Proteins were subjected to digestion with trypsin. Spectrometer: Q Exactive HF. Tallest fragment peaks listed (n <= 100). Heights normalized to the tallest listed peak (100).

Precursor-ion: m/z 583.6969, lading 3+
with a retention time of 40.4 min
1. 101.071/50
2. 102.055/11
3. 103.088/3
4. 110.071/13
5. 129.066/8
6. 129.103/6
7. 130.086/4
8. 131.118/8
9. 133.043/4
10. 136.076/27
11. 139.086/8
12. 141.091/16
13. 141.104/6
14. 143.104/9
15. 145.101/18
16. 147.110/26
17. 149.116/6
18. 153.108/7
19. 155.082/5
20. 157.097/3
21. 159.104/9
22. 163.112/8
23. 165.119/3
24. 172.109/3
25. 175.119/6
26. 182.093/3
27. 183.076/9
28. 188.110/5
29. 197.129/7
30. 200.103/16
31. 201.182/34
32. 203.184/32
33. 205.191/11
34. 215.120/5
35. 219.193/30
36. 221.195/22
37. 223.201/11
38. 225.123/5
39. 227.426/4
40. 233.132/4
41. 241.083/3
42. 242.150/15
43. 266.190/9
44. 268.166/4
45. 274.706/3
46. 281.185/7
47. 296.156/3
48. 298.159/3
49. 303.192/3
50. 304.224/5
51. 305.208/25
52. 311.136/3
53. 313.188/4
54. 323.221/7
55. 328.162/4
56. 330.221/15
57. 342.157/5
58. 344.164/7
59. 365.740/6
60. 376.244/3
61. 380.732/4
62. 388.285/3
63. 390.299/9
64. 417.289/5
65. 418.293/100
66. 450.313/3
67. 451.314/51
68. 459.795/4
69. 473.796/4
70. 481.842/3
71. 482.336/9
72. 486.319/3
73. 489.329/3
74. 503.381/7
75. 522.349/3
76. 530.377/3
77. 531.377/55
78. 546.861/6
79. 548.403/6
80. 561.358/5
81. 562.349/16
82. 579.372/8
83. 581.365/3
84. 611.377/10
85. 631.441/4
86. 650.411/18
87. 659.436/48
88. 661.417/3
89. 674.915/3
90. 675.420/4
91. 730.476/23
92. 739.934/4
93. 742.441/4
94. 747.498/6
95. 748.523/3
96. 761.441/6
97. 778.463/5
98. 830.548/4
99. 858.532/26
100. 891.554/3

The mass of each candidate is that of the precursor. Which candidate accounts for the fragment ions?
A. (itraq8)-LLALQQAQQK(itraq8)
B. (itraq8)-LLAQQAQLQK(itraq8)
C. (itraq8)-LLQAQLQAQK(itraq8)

C
A count of matched b and y ions gives 5 for A, 7 for B and 10 for C.

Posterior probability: 0.99
Peak identities: 451.314: y1+ +K(itraq8), 579.372: y2+ +Q, 650.411: y3+ +A, 778.463: y4+ +Q, 891.554: y5+ +L, 418.293: b1+ +(itraq8)-L, 531.377: b2+ +L, 659.436: b3+ +Q, 730.476: b4+ +A, 858.532: b5+ +Q, 562.349: y2-NH3+, 761.441: y4-NH3+, 390.299: a1+, 503.381: a2+, 631.441: a3+, 328.162: int QAQ, 101.071: immonium Q, 305.208: intact tag